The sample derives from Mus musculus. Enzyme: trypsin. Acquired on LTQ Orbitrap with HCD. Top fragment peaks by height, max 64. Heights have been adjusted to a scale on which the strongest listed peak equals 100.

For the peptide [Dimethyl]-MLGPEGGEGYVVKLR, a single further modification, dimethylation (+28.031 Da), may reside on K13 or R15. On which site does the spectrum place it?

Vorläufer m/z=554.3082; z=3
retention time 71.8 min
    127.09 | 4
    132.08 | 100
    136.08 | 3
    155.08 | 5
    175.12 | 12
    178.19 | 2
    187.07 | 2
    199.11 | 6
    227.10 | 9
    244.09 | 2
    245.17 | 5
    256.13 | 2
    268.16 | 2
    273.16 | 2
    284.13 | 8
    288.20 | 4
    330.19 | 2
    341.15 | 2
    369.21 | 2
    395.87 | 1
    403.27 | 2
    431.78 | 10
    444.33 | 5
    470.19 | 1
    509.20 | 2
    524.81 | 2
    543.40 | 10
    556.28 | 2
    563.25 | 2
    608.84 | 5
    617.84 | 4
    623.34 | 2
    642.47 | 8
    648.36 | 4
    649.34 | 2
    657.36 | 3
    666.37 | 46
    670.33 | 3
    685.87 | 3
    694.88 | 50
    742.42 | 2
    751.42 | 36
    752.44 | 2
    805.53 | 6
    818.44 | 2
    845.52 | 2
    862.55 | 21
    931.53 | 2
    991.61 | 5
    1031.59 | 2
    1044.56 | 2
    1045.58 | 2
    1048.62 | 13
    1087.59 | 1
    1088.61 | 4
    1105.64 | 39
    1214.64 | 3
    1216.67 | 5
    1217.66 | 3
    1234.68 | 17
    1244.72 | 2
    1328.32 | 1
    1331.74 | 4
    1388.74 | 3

The assignment to K13 agrees with y1 at 175.12 and y2 at 288.20, while the assignment to R15 does not. K13 is the modified position, so the peptide reads [Dimethyl]-MLGPEGGEGYVVK[Dimethyl]LR.

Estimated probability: 0.90
Peaks accounted for: int. GP-CO at 127.09, a1 at 132.08, Imm-Y at 136.08, int. GP at 155.08, y1 at 175.12, int. EG at 187.07, int. PE-CO at 199.11, int. PE at 227.10, int. EGG at 244.09, a2 at 245.17, int. LGP at 268.16, b2 at 273.16, int. GPE at 284.13, y2 at 288.20, b3 at 330.19, int. GPEG at 341.15, y6 2+ at 403.27, y7 2+ at 431.78, y3 at 444.33, int. PEGGE at 470.19, y9 2+ at 524.81, y4 at 543.40, b5 at 556.28, y11-H2O 2+ at 608.84, y11 2+ at 617.84, y5 at 642.47, y12-H2O 2+ at 657.36, y12 2+ at 666.37, b7 at 670.33, y13-H2O 2+ at 685.87, y13 2+ at 694.88, y14-H2O 2+ at 742.42, y14 2+ at 751.42, y6 at 805.53, y7-NH3 at 845.52, y7 at 862.55, y9-NH3 at 1031.59, y9 at 1048.62, y10-NH3 at 1088.61, y10 at 1105.64, y11-H2O at 1216.67, y11-NH3 at 1217.66, y11 at 1234.68, y12 at 1331.74